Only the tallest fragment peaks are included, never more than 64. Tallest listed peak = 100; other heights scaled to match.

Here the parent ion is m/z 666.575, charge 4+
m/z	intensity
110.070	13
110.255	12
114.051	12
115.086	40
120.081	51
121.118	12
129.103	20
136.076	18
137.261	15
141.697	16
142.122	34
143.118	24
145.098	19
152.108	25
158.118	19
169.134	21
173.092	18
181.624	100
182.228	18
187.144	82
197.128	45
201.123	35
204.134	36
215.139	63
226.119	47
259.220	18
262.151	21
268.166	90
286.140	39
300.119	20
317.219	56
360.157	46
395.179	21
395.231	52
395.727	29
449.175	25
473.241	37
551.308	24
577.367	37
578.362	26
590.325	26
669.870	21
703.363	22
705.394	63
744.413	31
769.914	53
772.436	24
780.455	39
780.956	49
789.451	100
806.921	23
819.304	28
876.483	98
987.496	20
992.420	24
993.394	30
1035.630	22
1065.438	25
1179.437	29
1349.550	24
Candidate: LTAVDLMAYSHMDNPQSPDFLLGK
Conf.: probable
Competing matches: none
PTMs: none; Molecular formula: C118H183N29O37S2; Share of listed intensity explained: 43%; Order not fixed by the main ion series: L1-T2, A3-Q16, P18-D19, F20-L21, G23-K24
Assignments: y2+ = 204.134, y3+ = 317.219, y5+ = 577.367, y7+ = 789.451, y7++ = 395.231, y8+ = 876.483, b2+ = 215.139, y1-H2O+ = 129.103, b2-H2O+ = 197.128, b3-H2O+ = 268.166, a2+ = 187.144, internal-AVD = 286.140, internal-SPD = 300.119, internal-DLM = 360.157, internal-PDFL = 473.241, imm. H = 110.070, imm. F = 120.081, imm. Y = 136.076

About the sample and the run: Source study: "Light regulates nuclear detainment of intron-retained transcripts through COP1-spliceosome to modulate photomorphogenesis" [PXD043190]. Biological source: Arabidopsis thaliana. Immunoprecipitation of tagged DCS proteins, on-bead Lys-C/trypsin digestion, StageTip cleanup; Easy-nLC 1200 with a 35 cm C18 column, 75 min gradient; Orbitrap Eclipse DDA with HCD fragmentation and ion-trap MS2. The sample: genotype: DCS3 overexpression (HA tag); treatment: immunoprecipitation bait DCS3 (HA tag). The proteins had been digested by trypsin. Dissociation method: HCD.